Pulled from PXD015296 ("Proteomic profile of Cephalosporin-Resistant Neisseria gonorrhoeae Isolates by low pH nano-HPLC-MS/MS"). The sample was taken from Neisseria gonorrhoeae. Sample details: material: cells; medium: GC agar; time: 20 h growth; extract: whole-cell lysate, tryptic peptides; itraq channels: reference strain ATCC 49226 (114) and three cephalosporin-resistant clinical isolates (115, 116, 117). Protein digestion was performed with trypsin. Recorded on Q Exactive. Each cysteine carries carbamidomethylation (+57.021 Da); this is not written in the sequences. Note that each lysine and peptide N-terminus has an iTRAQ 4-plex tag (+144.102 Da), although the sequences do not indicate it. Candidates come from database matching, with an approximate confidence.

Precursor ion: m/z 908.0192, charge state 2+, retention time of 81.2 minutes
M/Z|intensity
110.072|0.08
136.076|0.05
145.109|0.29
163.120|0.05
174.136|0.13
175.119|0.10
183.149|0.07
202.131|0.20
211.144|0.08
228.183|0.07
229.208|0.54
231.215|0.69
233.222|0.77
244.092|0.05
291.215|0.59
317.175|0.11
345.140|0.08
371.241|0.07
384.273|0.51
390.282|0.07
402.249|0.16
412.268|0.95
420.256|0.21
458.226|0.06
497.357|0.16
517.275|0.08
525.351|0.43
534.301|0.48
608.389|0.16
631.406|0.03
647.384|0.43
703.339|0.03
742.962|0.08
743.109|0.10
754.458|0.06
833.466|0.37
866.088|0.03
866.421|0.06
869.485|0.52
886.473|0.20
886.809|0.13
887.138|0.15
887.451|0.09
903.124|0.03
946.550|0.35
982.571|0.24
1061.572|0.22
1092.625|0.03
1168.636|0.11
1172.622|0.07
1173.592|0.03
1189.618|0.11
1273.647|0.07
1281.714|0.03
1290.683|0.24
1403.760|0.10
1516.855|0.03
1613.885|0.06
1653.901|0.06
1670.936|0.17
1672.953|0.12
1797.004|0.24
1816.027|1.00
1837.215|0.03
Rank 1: GPLLTQDLWLNEK - 0.99
Mods: only the fixed ones
Calculated monoisotopic mass: 1814.0182 Da
Precursor mass error: +3.1 ppm
Bond coverage: 12 of 12
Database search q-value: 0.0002
Protein: Catalase (katA, Q59602)
Location: 32-44
Species: Neisseria gonorrhoeae
Precursor neutral mass: 1814.024 Da
Stretches of unproven order: none
Fragment annotation: b3 = 412.268, y1 = 291.215, b7 = 869.485, a3 = 384.273, y3 = 534.301, y4 = 647.384, b4 = 525.351, y5 = 833.466, y6 = 946.550, whole tag = 145.109, b8 = 982.571, y9 = 1290.683, y7 = 1061.572, y2 = 420.256, b1 = 202.131, b5-H2O = 608.389, a4 = 497.357, y2-H2O = 402.249, a1 = 174.136, y8 = 1189.618, b9 = 1168.636, y10 = 1403.760, y3-NH3 = 517.275, internal PL = 211.144, internal TQD = 345.140, y8-NH3 = 1172.622, y9-NH3 = 1273.647, internal PL-CO = 183.149, y12 = 1613.885, internal LTQD = 458.226, b6 = 754.458, internal QD = 244.092, y11 = 1516.855